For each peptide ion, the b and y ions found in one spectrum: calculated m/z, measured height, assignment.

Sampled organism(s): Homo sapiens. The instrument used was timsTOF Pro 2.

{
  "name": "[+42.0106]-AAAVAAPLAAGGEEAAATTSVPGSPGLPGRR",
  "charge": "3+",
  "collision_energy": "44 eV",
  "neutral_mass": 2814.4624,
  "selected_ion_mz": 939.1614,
  "ms2": [[256.129, 394, "b3"], [355.198, 357, "b4"], [426.235, 635, "b5"], [497.272, 569, "b6"], [497.283, 146, "y10^2"], [984.001, 554, "y21^2"], [993.559, 233, "y10"], [1019.519, 539, "y22^2"], [1055.038, 160, "y23^2"], [1111.580, 489, "y24^2"], [1160.106, 999, "y25^2"], [1195.625, 685, "y26^2"], [1231.143, 408, "y27^2"]]
}

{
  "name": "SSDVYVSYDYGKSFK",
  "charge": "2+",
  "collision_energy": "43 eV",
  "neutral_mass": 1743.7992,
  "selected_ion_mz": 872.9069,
  "ms2": [[290.098, 999, "b3"], [294.181, 206, "y2"], [381.213, 183, "y3"], [389.167, 389, "b4"], [509.308, 284, "y4"], [552.230, 451, "b5"], [566.330, 291, "y5"], [651.298, 280, "b6"], [729.393, 567, "y6"], [738.330, 198, "b7"], [844.420, 342, "y7"], [901.394, 369, "b8"], [1007.483, 253, "y8"], [1094.515, 361, "y9"], [1193.584, 494, "y10"], [1356.647, 155, "y11"], [1455.715, 113, "y12"], [1570.742, 148, "y13"], [1598.701, 210, "b14"]]
}

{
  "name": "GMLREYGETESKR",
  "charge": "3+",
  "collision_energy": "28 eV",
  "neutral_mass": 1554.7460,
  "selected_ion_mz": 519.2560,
  "ms2": [[303.214, 258, "y2"], [390.246, 365, "y3"], [403.704, 300, "y7^2"], [458.254, 254, "b4"], [485.235, 346, "y8^2"], [519.289, 999, "y4"], [587.297, 448, "b5"], [620.336, 950, "y5"], [627.807, 205, "y10^2"], [684.349, 691, "y11^2"], [691.324, 277, "b12^2"], [749.379, 365, "y6"], [750.360, 277, "b6"], [806.400, 129, "y7"], [807.382, 167, "b7"], [936.424, 330, "b8"], [1037.472, 235, "b9"], [1098.506, 84, "y9"]]
}

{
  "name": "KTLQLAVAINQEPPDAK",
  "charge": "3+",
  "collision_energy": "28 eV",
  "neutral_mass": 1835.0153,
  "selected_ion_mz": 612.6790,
  "ms2": [[328.211, 744, "b6^2"], [333.177, 675, "y3"], [377.745, 305, "b7^2"], [413.263, 999, "b8^2"], [430.230, 592, "y4"], [449.717, 656, "y8^2"], [471.293, 776, "b4"], [526.827, 299, "b10^2"], [527.282, 840, "y5"], [584.377, 407, "b5"], [590.856, 865, "b11^2"], [655.377, 808, "b12^2"], [655.414, 617, "b6"], [656.325, 134, "y6"], [752.430, 331, "b14^2"], [754.482, 433, "b7"], [784.384, 547, "y7"], [825.519, 573, "b8"], [845.462, 426, "b16^2"], [898.427, 604, "y8"], [938.603, 274, "b9"], [1011.511, 305, "y9"], [1052.646, 248, "b10"], [1082.548, 375, "y10"], [1181.616, 229, "y11"]]
}

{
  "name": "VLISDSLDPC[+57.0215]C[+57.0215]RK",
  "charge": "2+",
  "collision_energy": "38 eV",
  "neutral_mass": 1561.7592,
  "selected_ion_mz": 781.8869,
  "ms2": [[213.160, 84, "b2"], [326.244, 355, "b3"], [413.276, 309, "b4"], [463.245, 359, "y3"], [528.303, 339, "b5"], [615.335, 133, "b6"], [623.275, 198, "y4"], [720.328, 999, "y5"], [728.419, 233, "b7"], [835.355, 557, "y6"], [843.446, 389, "b8"], [948.439, 183, "y7"], [1035.471, 233, "y8"], [1150.498, 149, "y9"], [1237.530, 233, "y10"], [1350.614, 118, "y11"]]
}

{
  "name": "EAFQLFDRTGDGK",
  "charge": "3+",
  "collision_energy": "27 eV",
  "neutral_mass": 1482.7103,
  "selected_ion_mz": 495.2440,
  "ms2": [[204.134, 282, "y2"], [319.161, 319, "y3"], [374.683, 419, "y7^2"], [376.183, 481, "y4"], [448.217, 999, "y8^2"], [476.214, 152, "b4"], [477.230, 267, "y5"], [504.759, 696, "y9^2"], [568.788, 774, "y10^2"], [633.331, 267, "y6"], [642.323, 779, "y11^2"], [748.358, 664, "y7"], [895.427, 858, "y8"], [1008.511, 826, "y9"], [1136.569, 282, "y10"]]
}

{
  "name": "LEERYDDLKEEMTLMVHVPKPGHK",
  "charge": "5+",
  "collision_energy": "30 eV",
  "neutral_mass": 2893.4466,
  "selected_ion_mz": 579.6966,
  "ms2": [[284.172, 340, "y2"], [332.200, 464, "y6^2"], [438.246, 675, "y4"], [450.264, 464, "y8^2"], [499.798, 443, "y9^2"], [528.278, 49, "b4"], [565.319, 308, "y10^2"], [566.341, 54, "y5"], [581.791, 362, "b9^2"], [621.861, 448, "y11^2"], [646.312, 583, "b10^2"], [663.394, 378, "y6"], [672.384, 491, "y12^2"], [710.833, 373, "b11^2"], [737.905, 519, "y13^2"], [762.462, 238, "y7"], [806.368, 416, "b6"], [826.877, 330, "b13^2"], [866.947, 508, "y15^2"], [883.419, 459, "b14^2"], [899.521, 259, "y8"], [921.395, 999, "b7"], [998.474, 281, "b16^2"], [1034.479, 421, "b8"], [1129.630, 292, "y10"], [1162.574, 59, "b9"]]
}